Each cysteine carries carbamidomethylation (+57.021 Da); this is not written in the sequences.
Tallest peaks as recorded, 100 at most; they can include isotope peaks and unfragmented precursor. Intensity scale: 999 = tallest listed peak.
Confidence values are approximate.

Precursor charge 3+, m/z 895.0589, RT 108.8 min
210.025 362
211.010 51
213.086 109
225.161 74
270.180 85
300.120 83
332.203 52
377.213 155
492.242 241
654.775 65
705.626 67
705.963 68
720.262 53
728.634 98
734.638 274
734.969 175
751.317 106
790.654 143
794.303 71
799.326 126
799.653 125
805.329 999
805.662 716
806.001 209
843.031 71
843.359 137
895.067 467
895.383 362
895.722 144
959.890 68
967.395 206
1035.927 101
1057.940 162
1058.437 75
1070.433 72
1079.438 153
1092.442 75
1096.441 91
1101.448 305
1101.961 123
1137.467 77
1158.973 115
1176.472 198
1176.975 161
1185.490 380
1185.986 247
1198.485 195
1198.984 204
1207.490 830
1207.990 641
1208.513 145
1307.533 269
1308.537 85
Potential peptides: {"GVIPDSPVETTELPNESEGSDDTTR + a potassium ion in place of a proton (+37.956 Da) (site open)": "90%"}
Neutral mass: 2682.155 Da
Fragment assignments:
  377.213 y3
  492.242 y4
  751.317 y7
  967.395 y9
  1096.441 y10
  1307.533 y12
  794.303 y14++
  959.890 y17++
  1057.940 y19++
  1101.448 y20++
  1158.973 y21++
  1207.490 y22++
  805.329 y22+++
  843.031 y23+++
  270.180 b3
  1092.442 y20-H2O++
  1198.485 y22-H2O++
  213.086 int. PD
  300.120 int. PDS
  805.662 y22+++ isotope
  806.001 y22+++ 2nd isotope
  843.359 y23+++ isotope
  1058.437 y19++ isotope
  1198.984 y22-H2O++ isotope
  1207.990 y22++ isotope
  1308.537 y12 isotope

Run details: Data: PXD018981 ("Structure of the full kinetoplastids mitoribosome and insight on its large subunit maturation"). The study covers Leishmania tarentolae and Trypanosoma cruzi cruzi. Cleavage enzyme: trypsin. Acquired on Q Exactive.